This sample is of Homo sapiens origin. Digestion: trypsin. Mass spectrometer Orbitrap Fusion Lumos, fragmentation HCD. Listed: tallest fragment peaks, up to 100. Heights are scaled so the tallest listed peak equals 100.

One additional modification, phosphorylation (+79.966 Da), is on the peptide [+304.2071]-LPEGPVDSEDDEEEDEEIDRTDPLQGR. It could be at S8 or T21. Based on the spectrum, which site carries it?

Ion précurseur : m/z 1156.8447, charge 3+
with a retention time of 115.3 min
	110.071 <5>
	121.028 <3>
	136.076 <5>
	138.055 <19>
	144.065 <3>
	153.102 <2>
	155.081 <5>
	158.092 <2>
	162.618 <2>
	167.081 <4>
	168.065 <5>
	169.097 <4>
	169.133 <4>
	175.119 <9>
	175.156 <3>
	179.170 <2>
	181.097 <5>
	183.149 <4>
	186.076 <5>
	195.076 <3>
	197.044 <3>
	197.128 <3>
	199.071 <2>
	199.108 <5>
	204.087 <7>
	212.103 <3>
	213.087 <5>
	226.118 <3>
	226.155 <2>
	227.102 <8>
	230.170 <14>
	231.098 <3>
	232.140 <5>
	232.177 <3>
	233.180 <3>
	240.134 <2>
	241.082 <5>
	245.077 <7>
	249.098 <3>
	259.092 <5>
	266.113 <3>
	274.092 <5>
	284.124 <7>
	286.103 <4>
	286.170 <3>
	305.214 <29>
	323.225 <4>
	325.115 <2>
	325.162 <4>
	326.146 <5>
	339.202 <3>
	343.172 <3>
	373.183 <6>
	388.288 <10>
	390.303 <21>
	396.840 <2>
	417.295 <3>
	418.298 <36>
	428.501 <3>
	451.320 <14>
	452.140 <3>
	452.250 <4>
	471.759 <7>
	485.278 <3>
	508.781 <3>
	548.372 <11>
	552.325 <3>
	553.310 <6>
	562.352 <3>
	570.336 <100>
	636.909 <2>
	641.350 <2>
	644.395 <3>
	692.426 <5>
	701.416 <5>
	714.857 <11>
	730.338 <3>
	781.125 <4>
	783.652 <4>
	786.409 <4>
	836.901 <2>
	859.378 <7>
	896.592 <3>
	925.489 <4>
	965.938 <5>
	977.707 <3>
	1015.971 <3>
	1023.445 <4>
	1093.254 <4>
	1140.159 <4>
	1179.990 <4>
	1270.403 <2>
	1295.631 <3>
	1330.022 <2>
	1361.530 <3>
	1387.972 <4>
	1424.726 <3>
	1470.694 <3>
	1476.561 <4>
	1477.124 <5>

The site is S8, and the peptide is written [+304.2071]-LPEGPVDS[+79.9663]EDDEEEDEEIDRTDPLQGR. On the basis of y8^2+ at 471.759, y12^2+ at 714.857 and y16^2+ at 965.938, the site that fits is S8, not T21.

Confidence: 0.99
Fragment annotation:
158.092: y1-NH3
175.119: y1
232.140: y2
266.113: internal PEG-H2O
284.124: internal PEG
305.214: intact tag
339.202: internal PLQ
343.172: y3-NH3
373.183: internal DRT
390.303: a1
418.298: b1
471.759: y8^2+
553.310: y5-NH3
570.336: y5
644.395: b3
701.416: b4
714.857: y12^2+
786.409: y7
925.489: y8-NH3
965.938: y16^2+
1023.445: y17^2+
1179.990: y20-H3PO4^2+
1477.124: y26-H3PO4^2+